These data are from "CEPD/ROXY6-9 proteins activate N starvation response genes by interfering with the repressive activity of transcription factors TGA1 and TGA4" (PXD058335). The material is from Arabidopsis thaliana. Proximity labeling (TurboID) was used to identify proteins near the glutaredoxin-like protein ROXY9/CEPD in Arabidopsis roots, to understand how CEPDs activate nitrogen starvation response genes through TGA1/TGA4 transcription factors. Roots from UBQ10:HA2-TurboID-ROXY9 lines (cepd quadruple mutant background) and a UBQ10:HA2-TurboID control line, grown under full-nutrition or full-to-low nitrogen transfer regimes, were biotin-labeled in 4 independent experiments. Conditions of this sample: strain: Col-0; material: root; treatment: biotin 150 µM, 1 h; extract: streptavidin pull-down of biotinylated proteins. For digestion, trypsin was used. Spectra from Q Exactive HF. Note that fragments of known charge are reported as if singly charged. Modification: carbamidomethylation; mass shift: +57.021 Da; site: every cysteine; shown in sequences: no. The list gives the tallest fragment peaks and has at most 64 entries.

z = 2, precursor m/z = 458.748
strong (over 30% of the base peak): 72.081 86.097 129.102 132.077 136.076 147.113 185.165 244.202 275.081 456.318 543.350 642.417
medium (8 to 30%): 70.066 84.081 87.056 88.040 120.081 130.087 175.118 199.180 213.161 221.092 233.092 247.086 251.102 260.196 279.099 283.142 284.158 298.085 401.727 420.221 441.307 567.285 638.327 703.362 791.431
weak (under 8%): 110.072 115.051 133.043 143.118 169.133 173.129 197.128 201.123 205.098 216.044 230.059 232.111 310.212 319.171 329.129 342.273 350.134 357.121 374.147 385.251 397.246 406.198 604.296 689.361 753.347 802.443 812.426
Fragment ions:
y(1) +K	147.113
y(2) +I	260.196
y(4) +PV	456.318
y(5) +S	543.350
y(6) +V	642.417
y(7) +C	802.443
y(7)++	401.727
b(2) +NC	275.081
b(3) +V	374.147
y(1)-H2O	129.102
y(1)-NH3	130.087
b(3)-NH3	357.121
a(1)	87.056
a(2)	247.086
internal-PV-CO	169.133
internal-VI-CO	185.165
internal-PV	197.128
internal-VI	213.161
internal-VSP	284.158
internal-PVI	310.212
internal-SPVI	397.246
Imm-P	70.066
Imm-V	72.081
Imm-K-NH3	84.081
Imm-L/I	86.097
Imm-C(cam)	133.043
Rank 1: NCVSPVIK
Confidence in the match: 99%
Modifications: only the fixed ones
Theoretical neutral mass: 915.4848 Da
Matched intensity: 56%
Backbone bonds with an ion: 6 of 7
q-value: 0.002